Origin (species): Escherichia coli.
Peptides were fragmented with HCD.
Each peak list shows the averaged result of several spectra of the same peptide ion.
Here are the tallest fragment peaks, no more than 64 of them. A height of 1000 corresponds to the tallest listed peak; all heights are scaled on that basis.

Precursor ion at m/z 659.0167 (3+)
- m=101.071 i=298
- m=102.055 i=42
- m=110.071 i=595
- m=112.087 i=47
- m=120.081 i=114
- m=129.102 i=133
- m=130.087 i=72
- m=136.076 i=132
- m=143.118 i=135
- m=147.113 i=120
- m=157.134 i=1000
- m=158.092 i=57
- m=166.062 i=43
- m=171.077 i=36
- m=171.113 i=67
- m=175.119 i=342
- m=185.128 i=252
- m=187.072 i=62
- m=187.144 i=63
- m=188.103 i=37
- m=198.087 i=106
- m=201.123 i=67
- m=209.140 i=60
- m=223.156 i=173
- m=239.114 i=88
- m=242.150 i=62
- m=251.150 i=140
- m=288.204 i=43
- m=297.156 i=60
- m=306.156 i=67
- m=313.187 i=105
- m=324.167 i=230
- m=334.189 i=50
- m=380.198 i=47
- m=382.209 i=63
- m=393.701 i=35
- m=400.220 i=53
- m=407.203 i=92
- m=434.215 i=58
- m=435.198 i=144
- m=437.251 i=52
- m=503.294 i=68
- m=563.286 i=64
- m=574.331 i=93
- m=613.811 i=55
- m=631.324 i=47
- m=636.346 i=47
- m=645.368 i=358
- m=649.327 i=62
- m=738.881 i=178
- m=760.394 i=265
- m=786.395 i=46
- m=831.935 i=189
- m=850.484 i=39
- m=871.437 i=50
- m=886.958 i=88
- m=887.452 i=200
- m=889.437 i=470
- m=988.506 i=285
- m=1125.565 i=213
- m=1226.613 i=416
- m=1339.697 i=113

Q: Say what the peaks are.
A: 175.119 = y1 +R, 288.204 = y2 +L, 503.294 = y4 +NT, 574.331 = y5 +A, 645.368 = y6 +A, 760.394 = y7 +D, 889.437 = y8 +E, 988.506 = y9 +V, 1125.565 = y10 +H, 563.286 = y10++, 1226.613 = y11 +T, 613.811 = y11++, 1339.697 = y12 +I, 738.881 = y13++ +H, 831.935 = y15++ +SV, 185.128 = b2 +AI, 313.187 = b3 +Q, 400.220 = b4 +S, 636.346 = b6 +VH, 850.484 = b8 +IT, 158.092 = y1-NH3, 886.958 = y16-H2O++, 887.452 = y16-NH3++, 382.209 = b4-H2O, 157.134 = a2, 187.072 = internal DA, 223.156 = internal HI-CO, 239.114 = internal TH, 242.150 = internal IQ, 251.150 = internal HI, 306.156 = internal SVH-H2O, 324.167 = internal SVH, 437.251 = internal SVHI, 101.071 = imm. Q, 102.055 = imm. E, 110.071 = imm. H, 112.087 = imm. R-NH3

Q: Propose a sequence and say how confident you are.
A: {"AIQSVHITHVEDAANTLR": "99%"}

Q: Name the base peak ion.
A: The m/z 157.134 peak is a2, meaning the first 2 residues (AI), charge 1+, minus CO.

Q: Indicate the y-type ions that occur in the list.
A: y1, y2, y4, y5, y6, y7, y8, y9, y10, y11, y12, y13 and y15.

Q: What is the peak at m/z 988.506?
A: m/z 988.506 is assigned as y9, that is, the last 9 residues (VEDAANTLR), charge 1+.